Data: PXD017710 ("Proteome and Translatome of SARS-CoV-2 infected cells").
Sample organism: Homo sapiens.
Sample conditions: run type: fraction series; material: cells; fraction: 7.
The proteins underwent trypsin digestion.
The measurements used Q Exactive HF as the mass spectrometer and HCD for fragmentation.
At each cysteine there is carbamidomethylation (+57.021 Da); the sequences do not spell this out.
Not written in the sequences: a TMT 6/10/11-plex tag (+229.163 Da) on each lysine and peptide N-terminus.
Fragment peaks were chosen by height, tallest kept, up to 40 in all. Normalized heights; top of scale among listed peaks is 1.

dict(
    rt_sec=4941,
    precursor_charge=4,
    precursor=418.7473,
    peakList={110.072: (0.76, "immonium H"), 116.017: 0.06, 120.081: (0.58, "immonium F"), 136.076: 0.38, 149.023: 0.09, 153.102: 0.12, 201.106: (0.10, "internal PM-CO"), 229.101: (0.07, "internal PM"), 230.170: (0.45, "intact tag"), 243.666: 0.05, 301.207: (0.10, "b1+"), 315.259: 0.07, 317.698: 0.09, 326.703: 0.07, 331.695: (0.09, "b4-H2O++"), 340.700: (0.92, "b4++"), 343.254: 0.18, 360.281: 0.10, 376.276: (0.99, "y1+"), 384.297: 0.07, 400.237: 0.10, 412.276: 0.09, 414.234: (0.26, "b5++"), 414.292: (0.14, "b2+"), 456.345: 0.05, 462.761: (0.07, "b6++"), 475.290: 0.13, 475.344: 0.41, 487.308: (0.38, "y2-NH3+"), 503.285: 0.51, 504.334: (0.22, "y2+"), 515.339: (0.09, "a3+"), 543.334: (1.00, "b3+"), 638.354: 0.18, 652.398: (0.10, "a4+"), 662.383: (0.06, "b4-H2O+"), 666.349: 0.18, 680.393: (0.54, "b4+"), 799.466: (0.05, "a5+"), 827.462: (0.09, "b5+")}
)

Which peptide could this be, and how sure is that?
ALEHFPMLQK 99%

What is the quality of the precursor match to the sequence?
Calc. m/z 418.7469, error +1.0 ppm.

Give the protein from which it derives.
Glycerol-3-phosphate dehydrogenase, mitochondrial (GPD2, P43304), residues 200 to 209.

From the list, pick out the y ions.
y1 and y2.